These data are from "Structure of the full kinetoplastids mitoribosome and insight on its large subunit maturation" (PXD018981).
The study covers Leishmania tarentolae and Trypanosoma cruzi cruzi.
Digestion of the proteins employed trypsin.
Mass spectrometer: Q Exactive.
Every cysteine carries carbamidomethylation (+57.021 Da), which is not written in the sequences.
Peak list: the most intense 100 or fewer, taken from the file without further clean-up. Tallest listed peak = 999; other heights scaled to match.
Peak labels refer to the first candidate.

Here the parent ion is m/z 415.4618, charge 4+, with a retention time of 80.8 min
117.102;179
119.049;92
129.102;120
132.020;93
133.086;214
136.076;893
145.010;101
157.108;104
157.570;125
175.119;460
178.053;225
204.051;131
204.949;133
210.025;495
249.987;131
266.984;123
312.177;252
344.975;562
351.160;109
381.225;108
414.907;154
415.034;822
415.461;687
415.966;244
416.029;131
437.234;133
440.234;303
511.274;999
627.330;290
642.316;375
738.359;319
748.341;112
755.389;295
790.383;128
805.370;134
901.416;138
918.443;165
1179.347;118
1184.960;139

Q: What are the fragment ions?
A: y1 at 175.12, y2 at 312.18, y3 at 440.23, y4 at 511.27, y5 at 642.32, y6 at 805.37, y1-H2O at 157.11, precursor 4+ at 415.46, Y immonium at 136.08

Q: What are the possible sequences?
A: VQLRPMEYMAQHR 99%